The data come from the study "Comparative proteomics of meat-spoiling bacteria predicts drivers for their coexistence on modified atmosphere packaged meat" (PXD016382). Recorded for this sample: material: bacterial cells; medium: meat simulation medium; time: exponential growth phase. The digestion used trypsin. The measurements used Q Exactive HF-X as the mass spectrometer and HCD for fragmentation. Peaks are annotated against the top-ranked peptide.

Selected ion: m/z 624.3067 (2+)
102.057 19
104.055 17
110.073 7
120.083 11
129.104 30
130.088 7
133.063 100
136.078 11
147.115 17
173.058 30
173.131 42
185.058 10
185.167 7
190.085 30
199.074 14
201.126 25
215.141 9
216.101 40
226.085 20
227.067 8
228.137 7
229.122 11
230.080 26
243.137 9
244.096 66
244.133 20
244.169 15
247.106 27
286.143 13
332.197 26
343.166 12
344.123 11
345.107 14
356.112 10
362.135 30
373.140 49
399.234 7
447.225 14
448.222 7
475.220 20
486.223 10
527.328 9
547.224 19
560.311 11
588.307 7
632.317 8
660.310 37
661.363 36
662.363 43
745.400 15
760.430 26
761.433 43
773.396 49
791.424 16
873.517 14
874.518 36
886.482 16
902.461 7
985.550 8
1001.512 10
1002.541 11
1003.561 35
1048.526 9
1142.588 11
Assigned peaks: 133.063 y(1) +N, 190.085 y(2) +G, 247.106 y(3) +G, 362.135 y(4) +D, 475.220 y(5) +I, 588.307 y(6) +I, 547.224 b(5), 660.310 b(6) +I, 773.396 b(7) +I, 886.482 b(8) +I, 1001.512 b(9) +D, 173.058 y(2)-NH3, 230.080 y(3)-NH3, 344.123 y(4)-H2O, 345.107 y(4)-NH3, 632.317 a(6), 745.400 a(7), 286.143 internal GDI, 343.166 internal IDGG, 104.055 Imm-M
Peptide call: MDKGDIIIDGGN
Estimated confidence: 99%
Chemical formula: C51H86N14O20S
Error: +10.0 ppm
Matched intensity: 37%
Cleavages seen: 7 of 11
Source protein: Decarboxylating 6-phosphogluconate dehydrogenase (gnd, A0AB35G114)
Protein positions: 86-97
Organism: Leuconostoc gelidum
Neutral mass: 1246.599 Da
Order taken from the database: M1-D5